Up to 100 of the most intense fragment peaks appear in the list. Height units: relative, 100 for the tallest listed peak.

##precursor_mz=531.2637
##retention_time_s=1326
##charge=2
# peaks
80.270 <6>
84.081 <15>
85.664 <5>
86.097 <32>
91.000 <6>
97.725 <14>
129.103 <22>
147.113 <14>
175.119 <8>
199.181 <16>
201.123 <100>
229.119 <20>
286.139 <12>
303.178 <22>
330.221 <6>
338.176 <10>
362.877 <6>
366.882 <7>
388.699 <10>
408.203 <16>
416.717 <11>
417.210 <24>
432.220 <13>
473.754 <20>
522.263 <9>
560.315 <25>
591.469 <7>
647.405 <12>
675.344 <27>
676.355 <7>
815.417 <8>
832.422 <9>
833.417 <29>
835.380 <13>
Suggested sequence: DLGTN(+0.98)KEQR (confidence 99%)
Chemical formula: C42H72N14O18 | Error: -1.9 ppm | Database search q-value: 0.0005 | Measured neutral mass: 1060.513 Da | Order taken from the database: none
Annotation:
201.123 a2
86.097 imm. L/I
833.417 y7
675.344 y5
560.315 y4
417.210 y7++
303.178 y2
229.119 b2
473.754 y8++
408.203 y7-H2O++
84.081 imm. K-NH3
432.220 y3
286.139 b3
388.699 y6++
338.176 y5++
522.263 p-H2O++
175.119 y1

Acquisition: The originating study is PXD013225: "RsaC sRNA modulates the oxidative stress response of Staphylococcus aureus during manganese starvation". Taxon: Staphylococcus aureus. The sample: material: cytoplasmic proteins; method: label-free nanoLC-MS/MS. Cleavage enzyme: trypsin.